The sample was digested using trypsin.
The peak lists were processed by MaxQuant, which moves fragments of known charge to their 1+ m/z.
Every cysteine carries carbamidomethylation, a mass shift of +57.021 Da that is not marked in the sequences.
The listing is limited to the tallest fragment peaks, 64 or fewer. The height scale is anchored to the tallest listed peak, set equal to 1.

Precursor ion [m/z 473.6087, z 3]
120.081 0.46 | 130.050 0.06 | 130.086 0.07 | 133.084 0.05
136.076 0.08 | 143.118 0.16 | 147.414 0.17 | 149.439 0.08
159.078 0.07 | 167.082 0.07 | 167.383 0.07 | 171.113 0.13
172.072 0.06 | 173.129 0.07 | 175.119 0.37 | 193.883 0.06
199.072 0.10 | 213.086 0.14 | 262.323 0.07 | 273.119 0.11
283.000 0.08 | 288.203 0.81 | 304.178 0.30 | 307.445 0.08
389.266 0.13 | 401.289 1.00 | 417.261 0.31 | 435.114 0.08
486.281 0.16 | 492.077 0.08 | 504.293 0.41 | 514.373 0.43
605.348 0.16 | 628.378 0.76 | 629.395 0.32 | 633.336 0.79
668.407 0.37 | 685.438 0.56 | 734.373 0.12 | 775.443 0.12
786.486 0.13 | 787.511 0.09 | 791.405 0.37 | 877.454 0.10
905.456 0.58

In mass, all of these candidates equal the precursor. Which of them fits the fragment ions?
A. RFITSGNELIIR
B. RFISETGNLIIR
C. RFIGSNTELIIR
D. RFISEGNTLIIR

Candidate B.

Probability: 99%
Explained peaks: 175.12 is y1, 288.20 is y2, 401.29 is y3, 514.37 is y4, 685.44 is y6, 786.49 is y7, 304.18 is b2, 417.26 is b3, 504.29 is b4, 633.34 is b5, 791.41 is b7, 905.46 is b8, 668.41 is y6-NH3, 486.28 is b4-H2O, 389.27 is a3, 877.45 is a8, 159.08 is internal TG, 172.07 is internal GN, 273.12 is internal TGN, 120.08 is imm(F)